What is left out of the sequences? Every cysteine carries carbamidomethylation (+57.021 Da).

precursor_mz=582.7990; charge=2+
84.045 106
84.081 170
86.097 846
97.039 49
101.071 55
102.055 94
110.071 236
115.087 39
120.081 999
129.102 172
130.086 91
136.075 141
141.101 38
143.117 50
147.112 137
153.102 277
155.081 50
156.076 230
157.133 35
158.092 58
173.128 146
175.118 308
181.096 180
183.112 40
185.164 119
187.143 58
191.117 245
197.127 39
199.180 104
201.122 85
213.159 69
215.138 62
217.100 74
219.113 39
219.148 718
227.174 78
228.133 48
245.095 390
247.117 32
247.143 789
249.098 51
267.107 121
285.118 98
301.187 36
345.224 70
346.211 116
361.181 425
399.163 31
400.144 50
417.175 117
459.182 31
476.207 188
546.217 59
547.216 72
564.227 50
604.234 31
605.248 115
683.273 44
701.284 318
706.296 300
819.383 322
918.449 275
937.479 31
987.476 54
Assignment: VFVLTEN[Deamidated]GER - 0.99
Molecular formula: C51H81N13O18; Theoretical neutral mass: 1163.5823 Da; Share of listed intensity explained: 57%; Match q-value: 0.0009; Taxon: Homo sapiens; Neutral mass: 1163.583 Da
Ion assignments:
84.045	imm(E-H2O)
86.097	imm(L/I)
102.055	imm(E)
120.081	imm(F)
158.092	y1-NH3
175.118	y1
185.164	internal-VL-CO
187.143	internal-LT-CO
197.127	internal-LT-H2O
213.159	internal-VL
215.138	internal-LT
219.148	a2
247.143	b2
346.211	b3
361.181	y3
459.182	y4-NH3
476.207	y4
605.248	y5
706.296	y6
819.383	y7
918.449	y8

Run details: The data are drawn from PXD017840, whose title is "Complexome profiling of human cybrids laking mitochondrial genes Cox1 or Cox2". Sample: Homo sapiens. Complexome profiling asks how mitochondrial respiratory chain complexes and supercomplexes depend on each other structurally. The sample: run type: fraction series; strain: 143B osteosarcoma-derived cybrid; genotype: lacking mitochondrial MT-CO1 (Cox1); extract: blue-native gel slice, in-gel tryptic digest; fraction: 32. Cleaved with trypsin. Recorded with HCD fragmentation (instrument: Q Exactive).